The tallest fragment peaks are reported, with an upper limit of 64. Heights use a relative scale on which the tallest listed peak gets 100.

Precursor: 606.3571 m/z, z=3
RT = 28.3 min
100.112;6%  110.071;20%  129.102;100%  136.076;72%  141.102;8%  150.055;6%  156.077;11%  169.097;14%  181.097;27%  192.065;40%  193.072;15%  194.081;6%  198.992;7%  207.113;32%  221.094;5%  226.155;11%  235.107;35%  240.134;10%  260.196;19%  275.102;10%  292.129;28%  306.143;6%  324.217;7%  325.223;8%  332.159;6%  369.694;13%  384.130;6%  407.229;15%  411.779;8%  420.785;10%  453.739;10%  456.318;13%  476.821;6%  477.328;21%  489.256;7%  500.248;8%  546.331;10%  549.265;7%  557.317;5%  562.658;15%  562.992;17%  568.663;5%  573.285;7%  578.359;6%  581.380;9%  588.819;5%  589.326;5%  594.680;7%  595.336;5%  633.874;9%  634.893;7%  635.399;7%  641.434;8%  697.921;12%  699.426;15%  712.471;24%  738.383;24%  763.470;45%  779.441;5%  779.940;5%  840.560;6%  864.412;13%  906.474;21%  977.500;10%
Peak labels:
- 260.20: y2+ +KI
- 456.32: y4+ +PV
- 641.43: y6+ +GK
- 712.47: y7+ +A
- 840.56: y8+ +K
- 420.79: y8++
- 477.33: y9++ +L
- 578.36: y11++ +SD
- 634.89: y12++ +L
- 699.43: y13++ +E
- 763.47: y14++ +K
- 292.13: b2+ +YQ
- 549.27: b4+ +KE
- 864.41: b7+ +LSD
- 977.50: b8+ +L
- 489.26: b8++
- 588.82: b10++ +KA
- 779.44: b14++
- 275.10: b2-NH3+
- 325.22: int(KPV)
- 136.08: imm Y
- 635.40: y12++ iso1
- 779.94: b14++ iso1
Suggested sequence: YQKELSDLKAGKPVKI (confidence 0.99)
Modifications: none
Chemical formula: C83H141N21O24
Error: +2.0 ppm
Intensity explained: 37%
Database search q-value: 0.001
Residues the ladder does not order: Y1-Q2, S6-D7, G11-K12, P13-V14, K15-I16

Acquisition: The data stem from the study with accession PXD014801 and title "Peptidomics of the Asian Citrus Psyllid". The origin of the sample is Diaphorina citri. Prep note: protease digestion skipped. The peptides were measured on Orbitrap Fusion Lumos.